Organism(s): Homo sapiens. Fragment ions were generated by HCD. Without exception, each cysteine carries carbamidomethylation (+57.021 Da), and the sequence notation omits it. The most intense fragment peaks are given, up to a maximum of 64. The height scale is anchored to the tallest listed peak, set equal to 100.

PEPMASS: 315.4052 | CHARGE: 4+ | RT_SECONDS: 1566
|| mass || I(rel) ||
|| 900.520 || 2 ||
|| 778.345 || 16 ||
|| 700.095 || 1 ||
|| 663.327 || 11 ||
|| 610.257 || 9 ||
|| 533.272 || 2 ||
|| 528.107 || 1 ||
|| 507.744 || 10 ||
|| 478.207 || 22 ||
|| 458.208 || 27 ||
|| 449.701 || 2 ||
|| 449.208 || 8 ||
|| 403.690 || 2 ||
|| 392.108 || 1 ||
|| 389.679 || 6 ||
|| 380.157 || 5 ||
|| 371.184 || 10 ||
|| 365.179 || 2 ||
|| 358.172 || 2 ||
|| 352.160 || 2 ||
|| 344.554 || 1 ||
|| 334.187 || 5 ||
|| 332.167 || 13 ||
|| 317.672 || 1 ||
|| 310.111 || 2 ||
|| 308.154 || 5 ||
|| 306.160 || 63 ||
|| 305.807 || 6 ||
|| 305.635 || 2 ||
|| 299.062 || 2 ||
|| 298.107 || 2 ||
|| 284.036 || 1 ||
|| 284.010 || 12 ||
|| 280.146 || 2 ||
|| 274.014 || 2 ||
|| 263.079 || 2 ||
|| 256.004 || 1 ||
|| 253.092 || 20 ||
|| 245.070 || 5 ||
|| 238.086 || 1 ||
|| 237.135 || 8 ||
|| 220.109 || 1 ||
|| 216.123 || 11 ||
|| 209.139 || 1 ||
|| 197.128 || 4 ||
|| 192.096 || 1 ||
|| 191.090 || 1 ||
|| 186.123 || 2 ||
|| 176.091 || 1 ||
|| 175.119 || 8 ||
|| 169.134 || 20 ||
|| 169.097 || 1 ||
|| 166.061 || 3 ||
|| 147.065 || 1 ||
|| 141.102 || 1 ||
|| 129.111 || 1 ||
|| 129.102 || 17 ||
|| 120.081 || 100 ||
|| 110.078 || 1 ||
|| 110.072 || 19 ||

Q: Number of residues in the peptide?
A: It contains 11 residues.

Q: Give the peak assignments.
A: y1 +R (175.119), y2 +M (306.160), y4 +GD (478.207), y6 +GK (663.327), y6++ (332.167), y7 +D (778.345), y7++ (389.679), y8++ +H (458.208), y8+++ (305.807), y9++ +V (507.744), y10+++ +P (371.184), b8+++ (280.146), y8-H2O++ (449.208), y8-NH3++ (449.701), int PV-CO (169.134), int GK (186.123), int PV (197.128), int VH-CO (209.139), int VH (237.135), int HD (253.092), int PVH (334.187), int VHD (352.160), int DGKG (358.172), H immonium (110.072), F immonium (120.081)

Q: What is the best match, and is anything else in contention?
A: FPVHDGKGDMR
Probability: 0.99

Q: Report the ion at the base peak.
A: m/z 120.081 is assigned as F immonium, that is, the immonium ion of phenylalanine.

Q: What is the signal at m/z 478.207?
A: The signal at m/z 478.207 is annotated y4: the last 4 residues (GDMR), charge 1+.